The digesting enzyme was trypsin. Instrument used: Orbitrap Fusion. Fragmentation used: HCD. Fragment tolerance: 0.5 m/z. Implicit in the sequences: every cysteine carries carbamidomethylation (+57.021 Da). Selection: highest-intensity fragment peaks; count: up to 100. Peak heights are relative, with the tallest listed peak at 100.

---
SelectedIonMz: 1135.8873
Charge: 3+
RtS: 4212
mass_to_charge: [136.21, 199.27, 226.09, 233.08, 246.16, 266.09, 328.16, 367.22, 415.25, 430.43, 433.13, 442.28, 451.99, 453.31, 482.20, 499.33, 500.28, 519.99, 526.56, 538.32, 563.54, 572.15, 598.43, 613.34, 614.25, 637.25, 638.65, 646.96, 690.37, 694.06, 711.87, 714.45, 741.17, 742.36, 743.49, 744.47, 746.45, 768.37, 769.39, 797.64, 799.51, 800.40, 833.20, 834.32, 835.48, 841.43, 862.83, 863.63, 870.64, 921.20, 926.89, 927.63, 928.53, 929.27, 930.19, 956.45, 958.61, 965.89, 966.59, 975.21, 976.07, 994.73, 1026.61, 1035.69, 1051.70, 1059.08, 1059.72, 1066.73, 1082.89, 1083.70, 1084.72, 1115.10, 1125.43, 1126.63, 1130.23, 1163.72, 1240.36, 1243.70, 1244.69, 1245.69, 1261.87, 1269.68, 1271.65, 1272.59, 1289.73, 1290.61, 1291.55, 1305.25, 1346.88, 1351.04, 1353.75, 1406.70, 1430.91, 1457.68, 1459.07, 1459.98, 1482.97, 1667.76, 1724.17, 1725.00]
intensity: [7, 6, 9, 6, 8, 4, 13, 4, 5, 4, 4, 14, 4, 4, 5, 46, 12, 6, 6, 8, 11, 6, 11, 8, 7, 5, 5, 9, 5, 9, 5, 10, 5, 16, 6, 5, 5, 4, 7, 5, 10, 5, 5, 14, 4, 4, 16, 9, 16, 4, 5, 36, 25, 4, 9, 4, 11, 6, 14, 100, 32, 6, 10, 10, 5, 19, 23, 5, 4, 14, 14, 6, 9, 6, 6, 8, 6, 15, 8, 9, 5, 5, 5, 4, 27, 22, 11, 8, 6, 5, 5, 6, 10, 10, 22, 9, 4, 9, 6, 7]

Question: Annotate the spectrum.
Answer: 136.21 (immonium Y) | 246.16 (y(2)) | 328.16 (b(3)) | 442.28 (y(4)) | 499.33 (y(5)) | 500.28 (y(5) iso1) | 538.32 (b(5)) | 598.43 (y(6)) | 694.06 (b(13)^2+) | 714.45 (a(7)) | 742.36 (b(7)) | 743.49 (b(7) iso1) | 799.51 (y(8)) | 800.40 (y(8) iso1) | 834.32 (y(16)^2+) | 862.83 (y(17)^2+) | 870.64 (y(9) or b(17)^2+) | 927.63 (y(10)) | 928.53 (y(10) iso1) | 975.21 (y(19)^2+) | 1026.61 (y(11)) | 1059.08 (y(21)^2+) | 1066.73 (y(12)-NH3) | 1083.70 (y(12)) | 1240.36 (b(23)^2+) | 1243.70 (y(13)) | 1244.69 (y(13) iso1) | 1271.65 (b(12)-H2O) | 1289.73 (b(12)) | 1290.61 (b(12) iso1) | 1406.70 (y(14)) | 1457.68 (b(14))

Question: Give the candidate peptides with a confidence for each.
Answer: NGRPLGFPETGYPAPQGPYYCGVGASNVGPVAR
Match confidence: confident
Alternative assignments: none

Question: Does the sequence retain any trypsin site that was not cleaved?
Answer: Zero.

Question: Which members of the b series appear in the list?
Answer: b3, b5, b7, b12, b13, b14 and b23.

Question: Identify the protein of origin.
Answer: Glutamine synthetase (BK022_12005, A0A1S1P797), residues 117 to 149; the same sequence is also encoded elsewhere (other genes: 2).